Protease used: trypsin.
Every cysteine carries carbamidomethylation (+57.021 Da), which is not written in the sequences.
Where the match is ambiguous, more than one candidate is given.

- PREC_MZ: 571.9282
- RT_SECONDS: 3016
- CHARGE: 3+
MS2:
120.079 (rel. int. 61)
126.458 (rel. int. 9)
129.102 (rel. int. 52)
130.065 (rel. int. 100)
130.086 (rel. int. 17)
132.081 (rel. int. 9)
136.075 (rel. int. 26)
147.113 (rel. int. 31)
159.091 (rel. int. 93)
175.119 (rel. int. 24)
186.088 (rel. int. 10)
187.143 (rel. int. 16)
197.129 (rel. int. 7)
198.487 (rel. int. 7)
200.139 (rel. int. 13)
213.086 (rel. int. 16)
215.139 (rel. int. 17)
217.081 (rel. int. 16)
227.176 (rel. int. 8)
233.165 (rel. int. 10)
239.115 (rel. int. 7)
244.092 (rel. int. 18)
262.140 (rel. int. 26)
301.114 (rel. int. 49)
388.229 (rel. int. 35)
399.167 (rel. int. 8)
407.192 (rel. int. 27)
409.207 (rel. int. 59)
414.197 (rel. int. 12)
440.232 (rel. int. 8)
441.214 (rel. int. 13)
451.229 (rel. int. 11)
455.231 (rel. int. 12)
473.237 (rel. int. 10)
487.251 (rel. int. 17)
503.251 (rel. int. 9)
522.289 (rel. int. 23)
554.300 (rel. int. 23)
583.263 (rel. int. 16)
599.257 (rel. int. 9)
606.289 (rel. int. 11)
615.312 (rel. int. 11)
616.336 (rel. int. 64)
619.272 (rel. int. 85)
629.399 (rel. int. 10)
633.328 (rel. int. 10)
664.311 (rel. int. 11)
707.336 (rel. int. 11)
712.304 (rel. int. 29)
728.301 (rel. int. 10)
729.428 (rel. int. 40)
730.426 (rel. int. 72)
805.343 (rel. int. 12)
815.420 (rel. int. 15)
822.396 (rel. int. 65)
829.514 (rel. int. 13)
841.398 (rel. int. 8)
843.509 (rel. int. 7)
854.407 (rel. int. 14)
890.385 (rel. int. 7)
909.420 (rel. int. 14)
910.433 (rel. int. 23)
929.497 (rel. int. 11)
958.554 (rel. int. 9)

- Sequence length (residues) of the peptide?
  14 residues.

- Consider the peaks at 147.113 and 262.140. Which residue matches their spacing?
  Gap: 115.027 | Match: aspartate (D) | Residue mass: 115.027

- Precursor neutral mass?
  Mass (neutral) 1712.763 Da, computed as (m/z − 1.00728) × 3.

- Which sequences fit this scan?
  KDYPDWSGDQIFDK
Assignment confidence: high, 99%

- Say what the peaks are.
  120.079 imm(F); 129.102 y1-H2O; 130.086 y1-NH3; 136.075 imm(Y); 147.113 y1; 159.091 imm(W); 262.140 y2; 399.167 internal PDW; 407.192 b3; 409.207 y3; 522.289 y4; 619.272 b5; 633.328 y5-NH3; 805.343 b6; 822.396 y7; 909.420 y8
Likely also present: ADNILLDGVGR, 2+, precursor 571.81. Ions: 175.119 y1; 301.114 b3; 388.229 y4; 414.197 b4; 616.336 y6